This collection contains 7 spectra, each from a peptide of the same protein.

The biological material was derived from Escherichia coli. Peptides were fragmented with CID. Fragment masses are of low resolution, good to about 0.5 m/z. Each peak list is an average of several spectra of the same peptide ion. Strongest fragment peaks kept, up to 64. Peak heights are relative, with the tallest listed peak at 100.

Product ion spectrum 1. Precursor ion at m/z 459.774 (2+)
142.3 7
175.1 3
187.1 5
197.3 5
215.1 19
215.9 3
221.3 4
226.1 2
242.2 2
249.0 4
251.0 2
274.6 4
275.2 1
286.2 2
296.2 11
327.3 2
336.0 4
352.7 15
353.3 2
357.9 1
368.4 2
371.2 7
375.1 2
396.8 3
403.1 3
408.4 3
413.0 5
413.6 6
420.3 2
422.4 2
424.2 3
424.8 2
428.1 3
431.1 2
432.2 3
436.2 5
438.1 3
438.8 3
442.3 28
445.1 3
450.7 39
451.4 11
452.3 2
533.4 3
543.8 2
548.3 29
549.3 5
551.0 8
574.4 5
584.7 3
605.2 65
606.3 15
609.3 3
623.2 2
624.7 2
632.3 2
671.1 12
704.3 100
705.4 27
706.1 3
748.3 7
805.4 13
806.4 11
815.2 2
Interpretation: ITVGPYLR - almost certain
Peak labels:
| m/z | ion |
|---|---|
| 175.1 | y1 |
| 548.3 | y4 |
| 274.6 | y4++ |
| 605.2 | y5 |
| 704.3 | y6 |
| 352.7 | y6++ |
| 805.4 | y7 |
| 215.1 | b2 |
| 371.2 | b4 |
| 296.2 | b3-H2O |
| 187.1 | a2 |
| 286.2 | a3 |
| 450.7 | parent-H2O++ |
| 549.3 | y4 iso1 |
| 606.3 | y5 iso1 |
| 705.4 | y6 iso1 |

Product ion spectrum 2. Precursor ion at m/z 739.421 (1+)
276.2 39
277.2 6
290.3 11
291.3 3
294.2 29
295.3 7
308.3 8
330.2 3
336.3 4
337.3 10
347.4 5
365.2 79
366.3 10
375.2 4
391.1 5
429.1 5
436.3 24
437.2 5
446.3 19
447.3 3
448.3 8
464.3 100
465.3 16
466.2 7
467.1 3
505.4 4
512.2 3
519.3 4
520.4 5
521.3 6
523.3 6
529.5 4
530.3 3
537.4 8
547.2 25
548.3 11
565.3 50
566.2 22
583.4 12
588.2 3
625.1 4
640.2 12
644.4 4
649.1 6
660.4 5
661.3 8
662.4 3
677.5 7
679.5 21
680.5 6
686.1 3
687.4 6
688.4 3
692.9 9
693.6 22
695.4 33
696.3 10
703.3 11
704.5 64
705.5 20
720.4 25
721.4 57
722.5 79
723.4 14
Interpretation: GVHAVTR - almost certain
Peak labels:
| m/z | ion |
|---|---|
| 583.4 | y5 |
| 294.2 | b3 |
| 365.2 | b4 |
| 464.3 | b5 |
| 565.3 | b6 |
| 337.3 | a4 |
| 436.3 | a5 |
| 276.2 | y2 or b3-H2O |
| 446.3 | b5-H2O or y4 |
| 721.4 | parent-H2O |
| 366.3 | b4 iso1 |
| 465.3 | b5 iso1 |
| 566.2 | b6 iso1 |

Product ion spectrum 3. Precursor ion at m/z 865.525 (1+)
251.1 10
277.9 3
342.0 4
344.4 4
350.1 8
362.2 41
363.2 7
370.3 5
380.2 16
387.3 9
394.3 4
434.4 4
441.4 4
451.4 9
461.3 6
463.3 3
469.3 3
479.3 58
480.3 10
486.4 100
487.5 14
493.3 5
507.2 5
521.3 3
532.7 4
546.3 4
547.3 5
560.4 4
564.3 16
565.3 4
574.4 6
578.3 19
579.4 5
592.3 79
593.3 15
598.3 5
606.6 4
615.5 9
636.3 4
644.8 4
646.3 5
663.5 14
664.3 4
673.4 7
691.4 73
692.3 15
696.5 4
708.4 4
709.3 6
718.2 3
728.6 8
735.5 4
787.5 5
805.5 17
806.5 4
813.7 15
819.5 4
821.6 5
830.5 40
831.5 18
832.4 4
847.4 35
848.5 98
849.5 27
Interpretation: HIEVIVR - almost certain
Peak labels:
| m/z | ion |
|---|---|
| 387.3 | y3 |
| 486.4 | y4 |
| 615.5 | y5 |
| 251.1 | b2 |
| 380.2 | b3 |
| 479.3 | b4 |
| 592.3 | b5 |
| 691.4 | b6 |
| 362.2 | b3-H2O |
| 564.3 | a5 |
| 663.5 | a6 |
| 847.4 | parent-H2O |
| 848.5 | parent-NH3 |
| 363.2 | b3-H2O iso1 |
| 480.3 | b4 iso1 |
| 487.5 | y4 iso1 |
| 593.3 | b5 iso1 |
| 692.3 | b6 iso1 |

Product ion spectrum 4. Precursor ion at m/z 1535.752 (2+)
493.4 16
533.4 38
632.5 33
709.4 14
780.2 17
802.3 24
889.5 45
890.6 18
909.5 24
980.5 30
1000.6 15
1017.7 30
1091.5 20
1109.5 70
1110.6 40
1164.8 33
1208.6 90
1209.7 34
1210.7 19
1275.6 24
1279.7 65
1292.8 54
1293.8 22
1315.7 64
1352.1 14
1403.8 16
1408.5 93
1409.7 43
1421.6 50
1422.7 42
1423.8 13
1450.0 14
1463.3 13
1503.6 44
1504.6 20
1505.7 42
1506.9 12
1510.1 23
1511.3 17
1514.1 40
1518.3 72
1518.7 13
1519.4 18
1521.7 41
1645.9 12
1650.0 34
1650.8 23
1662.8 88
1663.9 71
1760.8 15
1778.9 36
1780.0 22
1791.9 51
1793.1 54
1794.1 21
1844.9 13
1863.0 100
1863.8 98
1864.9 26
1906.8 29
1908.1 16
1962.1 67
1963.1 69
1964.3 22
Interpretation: HEIISEAEAEVAEIQEQFQSGLVTAGER - almost certain
Peak labels:
| m/z | ion |
|---|---|
| 533.4 | y5 |
| 632.5 | y6 |
| 802.3 | y8 |
| 889.5 | y9 |
| 1017.7 | y10 |
| 1164.8 | y11 |
| 1292.8 | y12 |
| 1421.6 | y13 |
| 1662.8 | y15 |
| 1791.9 | y16 |
| 1863.0 | y17 |
| 1962.1 | y18 |
| 493.4 | b4 |
| 709.4 | b6 |
| 780.2 | b7 |
| 909.5 | b8 |
| 980.5 | b9 |
| 1109.5 | b10 |
| 1208.6 | b11 |
| 1279.7 | b12 |
| 1408.5 | b13 |
| 1521.7 | b14 |
| 1650.0 | b15 |
| 1778.9 | b16 |
| 1906.8 | b17 |
| 1000.6 | y10-NH3 |
| 1275.6 | y12-NH3 |
| 1403.8 | y13-H2O |
| 1645.9 | y15-NH3 |
| 1844.9 | y17-H2O |
| 1091.5 | b10-H2O |
| 1760.8 | b16-H2O |
| 890.6 | y9 iso1 |
| 1110.6 | b10 iso1 |
| 1209.7 | b11 iso1 |
| 1293.8 | y12 iso1 |
| 1409.7 | b13 iso1 |
| 1422.7 | y13 iso1 |
| 1650.8 | b15 iso1 |
| 1663.9 | y15 iso1 |
| 1780.0 | b16 iso1 |
| 1793.1 | y16 iso1 |
| 1863.8 | y17 iso1 |
| 1963.1 | y18 iso1 |

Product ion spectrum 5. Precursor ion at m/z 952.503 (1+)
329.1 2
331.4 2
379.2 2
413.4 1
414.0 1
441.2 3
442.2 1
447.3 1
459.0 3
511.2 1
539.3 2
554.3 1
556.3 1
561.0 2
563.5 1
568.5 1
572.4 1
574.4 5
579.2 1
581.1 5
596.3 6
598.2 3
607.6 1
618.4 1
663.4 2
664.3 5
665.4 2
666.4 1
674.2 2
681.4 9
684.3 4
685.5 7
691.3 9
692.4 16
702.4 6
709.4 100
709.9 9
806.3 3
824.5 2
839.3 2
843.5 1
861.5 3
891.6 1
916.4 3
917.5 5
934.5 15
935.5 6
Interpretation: LHQC(+57.02)GLPK - almost certain
Peak labels:
| m/z | ion |
|---|---|
| 702.4 | y6 |
| 709.4 | b6 |
| 691.3 | b6-H2O |
| 692.4 | b6-NH3 |
| 681.4 | a6 |
| 934.5 | parent-H2O |

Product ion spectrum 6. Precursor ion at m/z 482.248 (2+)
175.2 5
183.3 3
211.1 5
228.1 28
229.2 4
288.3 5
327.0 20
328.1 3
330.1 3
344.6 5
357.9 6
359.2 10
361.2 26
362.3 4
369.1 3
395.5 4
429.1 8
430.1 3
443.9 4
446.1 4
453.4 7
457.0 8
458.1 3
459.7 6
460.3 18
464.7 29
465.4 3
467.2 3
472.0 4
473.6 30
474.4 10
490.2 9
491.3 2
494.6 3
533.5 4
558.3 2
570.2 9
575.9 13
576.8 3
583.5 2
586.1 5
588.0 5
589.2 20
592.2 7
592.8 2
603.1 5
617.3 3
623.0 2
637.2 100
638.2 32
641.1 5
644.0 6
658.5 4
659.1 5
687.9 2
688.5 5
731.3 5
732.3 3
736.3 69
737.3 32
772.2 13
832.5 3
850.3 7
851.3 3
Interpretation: LNVFEGER - almost certain
Peak labels:
| m/z | ion |
|---|---|
| 175.2 | y1 |
| 361.2 | y3 |
| 490.2 | y4 |
| 637.2 | y5 |
| 736.3 | y6 |
| 850.3 | y7 |
| 228.1 | b2 |
| 327.0 | b3 |
| 211.1 | b2-NH3 |
| 772.2 | b7-NH3 |
| 362.3 | y3 iso1 |
| 491.3 | y4 iso1 |
| 638.2 | y5 iso1 |
| 737.3 | y6 iso1 |
| 851.3 | y7 iso1 |

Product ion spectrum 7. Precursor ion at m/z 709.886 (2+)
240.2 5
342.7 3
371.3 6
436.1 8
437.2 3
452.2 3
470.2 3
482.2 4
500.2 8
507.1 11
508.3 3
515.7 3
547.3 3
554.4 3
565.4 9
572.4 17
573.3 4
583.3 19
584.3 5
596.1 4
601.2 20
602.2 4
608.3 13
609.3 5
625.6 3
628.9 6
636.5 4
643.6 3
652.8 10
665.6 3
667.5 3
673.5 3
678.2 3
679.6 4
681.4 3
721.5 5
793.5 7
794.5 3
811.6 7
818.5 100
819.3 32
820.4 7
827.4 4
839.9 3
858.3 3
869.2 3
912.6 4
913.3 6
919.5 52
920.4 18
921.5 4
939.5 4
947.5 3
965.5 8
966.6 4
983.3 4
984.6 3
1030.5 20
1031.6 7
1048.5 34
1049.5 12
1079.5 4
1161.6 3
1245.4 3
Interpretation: GSIIETPITANFR - almost certain
Peak labels:
| m/z | ion |
|---|---|
| 436.1 | y3 |
| 507.1 | y4 |
| 608.3 | y5 |
| 721.5 | y6 |
| 818.5 | y7 |
| 919.5 | y8 |
| 1048.5 | y9 |
| 1161.6 | y10 |
| 371.3 | b4 |
| 500.2 | b5 |
| 601.2 | b6 |
| 811.6 | b8 |
| 912.6 | b9 |
| 1030.5 | y9-H2O |
| 572.4 | y10-H2O++ |
| 240.2 | b3-H2O |
| 482.2 | b5-H2O |
| 583.3 | b6-H2O |
| 793.5 | b8-H2O |
| 965.5 | b10-H2O |
| 1079.5 | b11-H2O |
| 437.2 | y3 iso1 |
| 508.3 | y4 iso1 |
| 584.3 | b6-H2O iso1 |
| 602.2 | b6 iso1 |
| 609.3 | y5 iso1 |
| 794.5 | b8-H2O iso1 |
| 920.4 | y8 iso1 |
| 966.6 | b10-H2O iso1 |
| 1049.5 | y9 iso1 |

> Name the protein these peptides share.
DNA-directed RNA polymerase subunit beta' (rpoC, P0A8T7).

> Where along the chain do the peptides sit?
ITVGPYLR (355-362), LHQCGLPK (363-370), HEIISEAEAEVAEIQEQFQSGLVTAGER (651-678), GSIIETPITANFR (752-764), LNVFEGER (1196-1203), GVHAVTR (1225-1231), HIEVIVR (1252-1258).

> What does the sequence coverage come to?
79 of its 1407 residues (6%).